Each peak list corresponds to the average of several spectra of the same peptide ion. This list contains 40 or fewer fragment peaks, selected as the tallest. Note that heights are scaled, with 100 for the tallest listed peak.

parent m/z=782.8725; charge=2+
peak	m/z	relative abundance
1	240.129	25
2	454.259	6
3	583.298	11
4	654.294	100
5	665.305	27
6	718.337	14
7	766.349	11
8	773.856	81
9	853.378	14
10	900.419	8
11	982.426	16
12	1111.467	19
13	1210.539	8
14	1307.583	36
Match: EKPVEESTPEYEK
Estimated probability: 0.99
Modified residues: none; Explained intensity: 100%; Bonds covered: 8 of 12; Stretches of unproven order: P9-K13
Ion assignments:
- 240.129: b2-H2O
- 454.259: b4
- 583.298: b5
- 654.294: y11++
- 665.305: y5
- 718.337: y12++
- 766.349: y6
- 773.856: parent-H2O++
- 853.378: y7
- 900.419: b8
- 982.426: y8
- 1111.467: y9
- 1210.539: y10
- 1307.583: y11

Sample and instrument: Sample organism: Zea mays. Peptide fragmentation: CID.